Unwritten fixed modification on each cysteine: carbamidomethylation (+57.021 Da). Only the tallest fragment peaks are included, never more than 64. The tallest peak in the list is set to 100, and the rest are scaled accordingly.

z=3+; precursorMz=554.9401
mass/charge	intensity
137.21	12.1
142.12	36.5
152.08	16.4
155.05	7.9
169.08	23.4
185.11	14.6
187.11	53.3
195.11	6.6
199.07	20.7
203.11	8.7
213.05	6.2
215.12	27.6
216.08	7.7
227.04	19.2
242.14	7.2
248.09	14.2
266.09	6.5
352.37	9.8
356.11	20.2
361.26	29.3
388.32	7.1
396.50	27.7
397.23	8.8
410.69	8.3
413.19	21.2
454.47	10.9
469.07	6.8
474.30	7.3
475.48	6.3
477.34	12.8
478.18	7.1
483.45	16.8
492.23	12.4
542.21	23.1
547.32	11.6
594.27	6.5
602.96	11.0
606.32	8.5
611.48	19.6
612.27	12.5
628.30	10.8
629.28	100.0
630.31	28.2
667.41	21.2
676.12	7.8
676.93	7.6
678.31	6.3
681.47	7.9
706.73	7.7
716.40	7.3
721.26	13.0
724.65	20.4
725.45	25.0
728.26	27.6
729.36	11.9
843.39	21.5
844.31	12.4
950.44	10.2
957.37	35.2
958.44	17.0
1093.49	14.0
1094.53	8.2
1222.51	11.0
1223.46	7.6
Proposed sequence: LTPEEK[Label:13C(6)15N(2)]NDVSENNR[Label:13C(6)15N(4)], secure
Modifications: a heavy SILAC label on K6 and a heavy SILAC label on R14
Calculated mass: 1661.7976 Da
Matched intensity: 48%
Bonds covered: 10 of 13
Species: Homo sapiens
Precursor neutral mass: 1661.798 Da
Order not shown by the fragments: L1-T2, P3-E4
Labelled peaks: 185.11 (y_1), 187.11 (a_2), 215.12 (b_2), 410.69 (b_7++), 413.19 (y_3), 542.21 (y_4), 547.32 (y_9++), 602.96 (y_10-H2O++), 629.28 (y_5), 630.31 (y_5 M+1), 667.41 (y_11-H2O++), 678.31 (a_6), 728.26 (y_6), 729.36 (y_6 M+1), 843.39 (y_7), 844.31 (y_7 M+1), 957.37 (y_8), 958.44 (y_8 M+1), 1093.49 (y_9), 1094.53 (y_9 M+1), 1222.51 (y_10), 1223.46 (y_10 M+1)

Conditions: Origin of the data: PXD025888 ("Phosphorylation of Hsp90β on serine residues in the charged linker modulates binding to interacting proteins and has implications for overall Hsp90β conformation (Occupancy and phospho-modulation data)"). Taxonomy: Homo sapiens. Data acquired on Orbitrap Fusion. Fragments were measured at unit resolution, so match them within 0.5 m/z.